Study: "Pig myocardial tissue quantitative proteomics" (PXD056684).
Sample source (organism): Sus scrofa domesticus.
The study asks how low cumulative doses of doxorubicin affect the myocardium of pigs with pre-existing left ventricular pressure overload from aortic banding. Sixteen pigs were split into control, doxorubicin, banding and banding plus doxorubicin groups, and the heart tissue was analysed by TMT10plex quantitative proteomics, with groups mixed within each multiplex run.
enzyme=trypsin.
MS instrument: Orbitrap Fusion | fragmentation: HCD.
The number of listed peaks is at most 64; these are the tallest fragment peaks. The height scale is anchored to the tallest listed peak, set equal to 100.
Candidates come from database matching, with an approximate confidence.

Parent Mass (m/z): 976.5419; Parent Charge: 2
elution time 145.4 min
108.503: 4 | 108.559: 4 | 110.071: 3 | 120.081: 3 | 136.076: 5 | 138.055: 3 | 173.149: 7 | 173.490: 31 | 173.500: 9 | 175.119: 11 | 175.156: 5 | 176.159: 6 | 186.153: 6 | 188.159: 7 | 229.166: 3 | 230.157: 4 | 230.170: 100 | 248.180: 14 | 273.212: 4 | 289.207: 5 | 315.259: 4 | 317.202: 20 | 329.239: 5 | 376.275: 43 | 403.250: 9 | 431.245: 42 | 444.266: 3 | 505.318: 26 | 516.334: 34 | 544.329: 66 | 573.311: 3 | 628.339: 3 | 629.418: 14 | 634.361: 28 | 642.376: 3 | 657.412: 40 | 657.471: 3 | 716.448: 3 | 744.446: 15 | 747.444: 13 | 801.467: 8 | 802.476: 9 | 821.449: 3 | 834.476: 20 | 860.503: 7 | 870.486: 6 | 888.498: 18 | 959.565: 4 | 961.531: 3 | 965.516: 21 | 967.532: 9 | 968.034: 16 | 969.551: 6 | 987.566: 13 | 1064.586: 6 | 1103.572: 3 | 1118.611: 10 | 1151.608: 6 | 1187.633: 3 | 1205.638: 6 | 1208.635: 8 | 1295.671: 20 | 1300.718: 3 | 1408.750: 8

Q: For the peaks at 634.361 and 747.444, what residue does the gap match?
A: That is a gap of 113.083, so it matches leucine or isoleucine (L/I) (residue mass 113.084).

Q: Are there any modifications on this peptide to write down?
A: Reportable modification: yes; a TMT 6/10/11-plex tag on the N-terminus and a TMT 6/10/11-plex tag on K14.

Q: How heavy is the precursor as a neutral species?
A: It is 1951.069 Da, since (m/z − 1.00728) × 2 gives that value.

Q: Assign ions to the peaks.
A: tag ion (230.170), b3 (544.329), y1 (376.275), b2 (431.245), b4 (657.412), a3 (516.334), y3 (634.361), y2 (505.318), y6 (965.516), y5 (834.476), b1 (317.202), y10 (1295.671), b7 (888.498), p-NH3^2 (968.034), b5 (744.446), a4 (629.418), b8 (987.566), y4 (747.444), b9 (1118.611), p-H2O^2 (967.532), a2 (403.250), b6 (801.467), y9 (1208.635), y11 (1408.750), a7 (860.503), b7-H2O (870.486), b10 (1205.638), y7 (1064.586), b8-H2O (969.551), y8 (1151.608), a1 (289.207), a8 (959.565), a5 (716.448), b10-H2O (1187.633), b11-H2O (1300.718)

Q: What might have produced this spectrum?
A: [TMT6plex]-SNLISGSVMSIEEK[TMT6plex] 99%

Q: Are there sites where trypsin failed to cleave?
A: None were missed.